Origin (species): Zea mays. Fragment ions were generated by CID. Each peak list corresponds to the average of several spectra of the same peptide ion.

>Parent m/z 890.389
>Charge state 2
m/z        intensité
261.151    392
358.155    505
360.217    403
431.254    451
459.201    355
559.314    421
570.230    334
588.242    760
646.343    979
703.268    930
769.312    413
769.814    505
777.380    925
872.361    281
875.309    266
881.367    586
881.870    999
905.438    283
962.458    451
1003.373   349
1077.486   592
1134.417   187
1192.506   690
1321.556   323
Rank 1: LEDTEDN(deam)GQMSQAVNK - 99%
Theoretical neutral mass: 1778.7629 Da; Order not shown by the fragments: L1-E2, N15-K16
Assignments: 261.151: y2, 358.155: b3, 360.217: y3, 431.254: y4, 459.201: b4, 559.314: y5, 570.230: b5-H2O, 588.242: b5, 646.343: y6, 703.268: b6, 769.312: y14^2+, 769.814: y14^2+ M+1, 777.380: y7, 875.309: b8, 881.367: parent-H2O^2+, 881.870: parent-NH3^2+, 905.438: y8, 962.458: y9, 1003.373: b9, 1077.486: y10, 1134.417: b10, 1192.506: y11, 1321.556: y12